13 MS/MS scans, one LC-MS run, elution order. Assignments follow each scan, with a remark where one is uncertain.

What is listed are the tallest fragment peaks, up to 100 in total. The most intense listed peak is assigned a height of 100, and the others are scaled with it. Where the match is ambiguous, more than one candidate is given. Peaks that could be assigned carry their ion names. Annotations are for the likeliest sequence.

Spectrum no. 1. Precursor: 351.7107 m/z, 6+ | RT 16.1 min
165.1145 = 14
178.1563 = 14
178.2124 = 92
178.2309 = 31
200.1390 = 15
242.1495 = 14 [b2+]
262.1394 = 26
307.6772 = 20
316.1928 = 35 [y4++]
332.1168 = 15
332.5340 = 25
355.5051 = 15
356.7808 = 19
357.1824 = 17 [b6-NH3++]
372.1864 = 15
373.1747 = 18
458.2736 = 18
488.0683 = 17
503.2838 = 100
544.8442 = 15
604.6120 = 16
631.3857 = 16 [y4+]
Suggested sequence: LQKIC[+57.0215]SIALVGKYTK[+114.0429]LR (confidence 45%); LQK[+114.0429]IC[+57.0215]SIALVGKYTKLR (confidence 5%); LQKIC[+57.0215]SIALVGK[+114.0429]YTKLR (confidence 5%); other (confidence 45%)
Same sequence; the site is what is uncertain.

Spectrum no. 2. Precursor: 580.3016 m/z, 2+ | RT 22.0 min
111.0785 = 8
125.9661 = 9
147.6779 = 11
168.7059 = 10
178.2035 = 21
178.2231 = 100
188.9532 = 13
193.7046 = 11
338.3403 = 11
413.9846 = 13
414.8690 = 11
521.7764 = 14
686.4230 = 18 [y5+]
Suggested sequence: ETNEPVK[+114.0429]TK (confidence 55%); ETNEPVKTK[+114.0429] (confidence 5%); other (confidence 40%)
Same sequence; the site is what is uncertain.

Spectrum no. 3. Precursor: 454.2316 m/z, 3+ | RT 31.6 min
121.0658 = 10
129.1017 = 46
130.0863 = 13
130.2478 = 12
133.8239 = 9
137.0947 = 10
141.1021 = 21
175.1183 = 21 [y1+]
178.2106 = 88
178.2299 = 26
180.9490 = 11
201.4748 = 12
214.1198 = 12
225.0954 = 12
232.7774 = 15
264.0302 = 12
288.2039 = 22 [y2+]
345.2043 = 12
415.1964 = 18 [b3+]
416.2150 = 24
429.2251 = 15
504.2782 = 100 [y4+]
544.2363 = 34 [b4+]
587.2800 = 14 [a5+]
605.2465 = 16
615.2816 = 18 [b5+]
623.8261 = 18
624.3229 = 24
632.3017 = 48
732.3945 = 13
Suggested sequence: REEEAK[+114.0429]SELR (confidence 99%)

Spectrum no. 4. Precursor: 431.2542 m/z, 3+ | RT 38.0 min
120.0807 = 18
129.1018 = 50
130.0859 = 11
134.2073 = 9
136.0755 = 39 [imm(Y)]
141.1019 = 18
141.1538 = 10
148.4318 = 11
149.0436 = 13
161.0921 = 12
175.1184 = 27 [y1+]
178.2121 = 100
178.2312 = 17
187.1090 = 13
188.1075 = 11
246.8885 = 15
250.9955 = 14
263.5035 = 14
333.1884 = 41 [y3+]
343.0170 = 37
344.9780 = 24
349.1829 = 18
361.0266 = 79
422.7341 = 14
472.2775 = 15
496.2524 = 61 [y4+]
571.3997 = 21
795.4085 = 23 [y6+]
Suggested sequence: KVGIVGK[+114.0429]YGTR (confidence 90%)

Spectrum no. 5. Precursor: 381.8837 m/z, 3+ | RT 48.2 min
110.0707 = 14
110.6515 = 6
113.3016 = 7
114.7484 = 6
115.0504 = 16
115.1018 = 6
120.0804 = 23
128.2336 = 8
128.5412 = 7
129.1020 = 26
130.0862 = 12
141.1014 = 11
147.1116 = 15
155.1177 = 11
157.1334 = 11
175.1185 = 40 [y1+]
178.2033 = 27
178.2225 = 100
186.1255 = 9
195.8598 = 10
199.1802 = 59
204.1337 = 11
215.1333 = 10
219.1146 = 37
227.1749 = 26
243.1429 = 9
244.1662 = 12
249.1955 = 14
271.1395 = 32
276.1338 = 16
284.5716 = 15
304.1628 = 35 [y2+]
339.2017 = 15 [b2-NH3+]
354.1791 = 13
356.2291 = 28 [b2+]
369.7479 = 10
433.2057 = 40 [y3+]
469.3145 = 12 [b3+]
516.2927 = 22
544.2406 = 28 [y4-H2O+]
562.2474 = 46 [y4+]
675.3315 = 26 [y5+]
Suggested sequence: LK[+114.0429]LLEEER (confidence 99%)

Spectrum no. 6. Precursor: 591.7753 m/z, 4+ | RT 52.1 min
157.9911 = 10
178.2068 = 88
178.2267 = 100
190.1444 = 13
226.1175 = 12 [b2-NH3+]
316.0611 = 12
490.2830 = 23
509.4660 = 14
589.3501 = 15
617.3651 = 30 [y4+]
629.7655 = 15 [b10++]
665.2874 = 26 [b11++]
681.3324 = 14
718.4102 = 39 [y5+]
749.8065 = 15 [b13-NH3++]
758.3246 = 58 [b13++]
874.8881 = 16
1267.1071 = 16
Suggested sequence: NKEDQYDHLDAADMTK[+114.0429]VEK (confidence 80%); NKEDQYDHLDAADMTKVEK[+114.0429] (confidence 10%)
Same sequence; the site is what is uncertain.

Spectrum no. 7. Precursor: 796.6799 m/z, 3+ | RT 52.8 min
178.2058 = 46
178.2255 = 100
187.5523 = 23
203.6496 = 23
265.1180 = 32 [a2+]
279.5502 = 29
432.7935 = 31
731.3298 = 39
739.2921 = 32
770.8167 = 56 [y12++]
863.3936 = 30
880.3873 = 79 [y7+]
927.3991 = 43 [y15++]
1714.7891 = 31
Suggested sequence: EYK[+114.0429]EAIHDM[+15.9949]NFSNEDM[+15.9949]IR (confidence 60%); other (confidence 40%)

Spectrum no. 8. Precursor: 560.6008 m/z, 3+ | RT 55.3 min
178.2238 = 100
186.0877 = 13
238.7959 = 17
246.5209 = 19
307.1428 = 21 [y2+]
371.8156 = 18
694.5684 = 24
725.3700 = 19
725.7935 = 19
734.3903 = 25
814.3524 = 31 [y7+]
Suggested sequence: EK[+114.0429]LMHLFTSGDC[+57.0215]K (confidence 60%); other (confidence 40%)

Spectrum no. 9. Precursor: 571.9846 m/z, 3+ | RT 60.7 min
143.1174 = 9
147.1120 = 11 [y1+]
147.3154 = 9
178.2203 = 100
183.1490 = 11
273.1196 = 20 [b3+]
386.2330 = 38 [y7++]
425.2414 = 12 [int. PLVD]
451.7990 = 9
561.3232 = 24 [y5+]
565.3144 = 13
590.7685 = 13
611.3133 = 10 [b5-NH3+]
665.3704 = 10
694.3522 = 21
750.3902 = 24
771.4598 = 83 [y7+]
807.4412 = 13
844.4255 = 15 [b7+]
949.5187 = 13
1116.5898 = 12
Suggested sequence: SGQIK[+114.0429]SEVPLVDVTK (confidence 90%)

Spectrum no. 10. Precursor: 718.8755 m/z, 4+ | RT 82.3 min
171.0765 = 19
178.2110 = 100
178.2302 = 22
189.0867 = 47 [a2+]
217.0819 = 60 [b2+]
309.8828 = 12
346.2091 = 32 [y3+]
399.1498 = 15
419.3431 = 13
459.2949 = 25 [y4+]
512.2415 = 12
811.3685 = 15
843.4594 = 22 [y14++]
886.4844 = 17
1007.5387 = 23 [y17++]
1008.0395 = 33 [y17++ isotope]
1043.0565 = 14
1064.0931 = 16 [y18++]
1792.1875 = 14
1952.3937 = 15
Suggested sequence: SEETADLLAEKAQITEEEAK[+114.0429]LLAQK (confidence 75%); SEETADLLAEK[+114.0429]AQITEEEAKLLAQK (confidence 15%)
Same sequence; the site is what is uncertain.

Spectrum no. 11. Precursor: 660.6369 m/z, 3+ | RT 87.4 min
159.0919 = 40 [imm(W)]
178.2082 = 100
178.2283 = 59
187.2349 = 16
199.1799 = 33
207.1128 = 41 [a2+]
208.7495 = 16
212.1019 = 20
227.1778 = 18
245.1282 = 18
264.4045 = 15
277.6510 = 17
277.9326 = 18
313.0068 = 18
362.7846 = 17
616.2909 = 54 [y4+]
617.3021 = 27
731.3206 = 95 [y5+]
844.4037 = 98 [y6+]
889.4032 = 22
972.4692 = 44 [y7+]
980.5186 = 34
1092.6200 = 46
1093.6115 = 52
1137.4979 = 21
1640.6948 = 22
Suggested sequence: SFK[+114.0429]DEWTQLDMFYR (confidence 90%)

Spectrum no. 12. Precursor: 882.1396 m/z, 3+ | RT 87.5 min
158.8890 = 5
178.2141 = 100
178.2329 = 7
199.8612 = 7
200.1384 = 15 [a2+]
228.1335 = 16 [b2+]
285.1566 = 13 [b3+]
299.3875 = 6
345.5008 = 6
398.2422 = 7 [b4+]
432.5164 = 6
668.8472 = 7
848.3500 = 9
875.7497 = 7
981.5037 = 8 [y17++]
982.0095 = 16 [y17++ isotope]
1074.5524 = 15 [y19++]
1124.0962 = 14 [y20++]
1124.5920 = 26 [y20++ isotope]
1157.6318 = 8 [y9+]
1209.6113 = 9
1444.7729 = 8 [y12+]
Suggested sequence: NLGIVSVTSTDISSLYAK[+114.0429]AQHVAR (confidence 90%)

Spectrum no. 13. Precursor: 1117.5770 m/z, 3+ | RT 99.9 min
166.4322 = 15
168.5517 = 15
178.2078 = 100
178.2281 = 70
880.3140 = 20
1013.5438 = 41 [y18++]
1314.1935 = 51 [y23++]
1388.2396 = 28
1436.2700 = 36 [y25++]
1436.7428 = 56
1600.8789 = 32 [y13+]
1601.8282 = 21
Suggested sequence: STGSFPFPYVLEPLGASPSETSKLQQLVEK[+114.0429] (confidence 35%); STGSFPFPYVLEPLGASPSETSK[+114.0429]LQQLVEK (confidence 20%); other (confidence 45%)
Same sequence; the site is what is uncertain.

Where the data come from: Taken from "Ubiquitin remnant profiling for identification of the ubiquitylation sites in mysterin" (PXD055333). The sample analysed here came from Homo sapiens. The study maps ubiquitylation sites in the ubiquitin ligase mysterin by ubiquitin remnant (K-ε-GG) profiling. HEK293T cells transiently expressed FLAG-tagged wild-type mysterin or its RING finger, RZ finger, ATPase, or combined mutants, or an empty mock control, each in duplicate. Conditions of this sample: strain: HEK293T; material: cells; genotype: mysterin RING finger and ATPase mutant (H4014N/K2426A/K2775A) overexpression; extract: K-ε-GG ubiquitin remnant peptide enrichment. Cleaved with trypsin. Acquisition details: instrument Orbitrap Fusion Lumos, fragmentation HCD.